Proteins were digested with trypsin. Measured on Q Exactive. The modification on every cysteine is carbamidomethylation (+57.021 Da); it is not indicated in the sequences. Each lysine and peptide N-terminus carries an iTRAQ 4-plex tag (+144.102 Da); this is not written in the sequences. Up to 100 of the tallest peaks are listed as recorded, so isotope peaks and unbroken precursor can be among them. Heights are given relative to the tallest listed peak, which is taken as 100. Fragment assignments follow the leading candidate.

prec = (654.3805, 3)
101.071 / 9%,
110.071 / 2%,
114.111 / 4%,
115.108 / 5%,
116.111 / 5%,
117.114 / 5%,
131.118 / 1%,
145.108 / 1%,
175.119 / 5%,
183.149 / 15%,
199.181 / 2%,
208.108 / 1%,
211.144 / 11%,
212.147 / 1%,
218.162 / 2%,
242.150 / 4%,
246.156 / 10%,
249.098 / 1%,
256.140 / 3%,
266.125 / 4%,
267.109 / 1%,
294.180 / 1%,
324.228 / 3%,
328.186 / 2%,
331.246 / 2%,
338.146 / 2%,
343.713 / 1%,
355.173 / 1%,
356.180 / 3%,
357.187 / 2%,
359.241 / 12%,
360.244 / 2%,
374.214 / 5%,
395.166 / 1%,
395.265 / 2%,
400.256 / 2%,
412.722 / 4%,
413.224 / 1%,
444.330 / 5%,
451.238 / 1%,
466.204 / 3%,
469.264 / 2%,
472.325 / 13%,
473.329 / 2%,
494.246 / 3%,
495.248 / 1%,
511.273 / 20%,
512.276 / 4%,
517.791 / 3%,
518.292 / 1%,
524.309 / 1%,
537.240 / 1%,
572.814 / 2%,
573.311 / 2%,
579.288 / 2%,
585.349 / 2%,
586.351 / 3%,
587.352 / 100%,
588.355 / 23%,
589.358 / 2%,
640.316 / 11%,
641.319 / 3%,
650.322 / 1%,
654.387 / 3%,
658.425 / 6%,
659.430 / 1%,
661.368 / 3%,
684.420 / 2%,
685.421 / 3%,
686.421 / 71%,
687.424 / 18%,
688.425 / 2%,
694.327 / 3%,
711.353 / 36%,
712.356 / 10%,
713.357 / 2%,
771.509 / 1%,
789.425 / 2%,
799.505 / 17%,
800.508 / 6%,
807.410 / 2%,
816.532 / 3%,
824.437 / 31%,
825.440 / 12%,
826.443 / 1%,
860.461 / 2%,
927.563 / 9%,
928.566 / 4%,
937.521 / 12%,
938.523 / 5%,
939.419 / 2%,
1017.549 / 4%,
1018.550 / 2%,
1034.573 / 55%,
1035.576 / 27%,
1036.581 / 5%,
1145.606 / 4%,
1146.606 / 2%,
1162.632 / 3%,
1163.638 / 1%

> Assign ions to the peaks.
175.119 = y1; 374.214 = y3; 511.273 = y4; 256.140 = y4^2+; 640.316 = y5; 711.353 = y6; 356.180 = y6^2+; 824.437 = y7; 412.722 = y7^2+; 937.521 = y8; 469.264 = y8^2+; 1034.573 = y9; 517.791 = y9^2+; 1162.632 = y10; 246.156 = b1; 359.241 = b2; 472.325 = b3; 587.352 = b4; 686.421 = b5; 799.505 = b6; 927.563 = b7; 494.246 = y4-NH3; 694.327 = y6-NH3; 807.410 = y7-NH3; 1017.549 = y9-NH3; 1145.606 = y10-NH3; 572.814 = y10-H2O^2+; 573.311 = y10-NH3^2+; 218.162 = a1; 331.246 = a2; 444.330 = a3; 658.425 = a5; 771.509 = a6; 183.149 = int(PL-CO); 211.144 = int(PL); 242.150 = int(LQ); 249.098 = int(EH-H2O); 266.125 = int(HQ); 267.109 = int(EH); 324.228 = int(PLI); 328.186 = int(IDV); 338.146 = int(AEH); 395.166 = int(EHQ); 395.265 = int(PLIA); 466.204 = int(AEHQ); 524.309 = int(PLIAE); 661.368 = int(PLIAEH); 101.071 = immonium Q; 110.071 = immonium H; 145.108 = tag ion; 114.111 = reporter ion; 115.108 = reporter ion; 116.111 = reporter ion; 117.114 = reporter ion; 212.147 = int(PL) iso1; 360.244 = b2 iso1; 413.224 = y7^2+ iso1; 473.329 = b3 iso1; 495.248 = y4-NH3 iso1; 512.276 = y4 iso1; 518.292 = y9^2+ iso1; 588.355 = b4 iso1; 589.358 = b4 iso2; 641.319 = y5 iso1; 659.430 = a5 iso1; 687.424 = b5 iso1; 688.425 = b5 iso2; 712.356 = y6 iso1; 713.357 = y6 iso2; 800.508 = b6 iso1; 825.440 = y7 iso1; 826.443 = y7 iso2; 928.566 = b7 iso1; 938.523 = y8 iso1; 1018.550 = y9-NH3 iso1; 1035.576 = y9 iso1; 1036.581 = y9 iso2; 1146.606 = y10-NH3 iso1; 1163.638 = y10 iso1

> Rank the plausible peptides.
TLIDVLQPLIAEHQAR, probability 99%

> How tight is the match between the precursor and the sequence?
Expected m/z 654.3815; deviation -1.6 ppm.

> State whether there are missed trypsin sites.
Zero missed sites.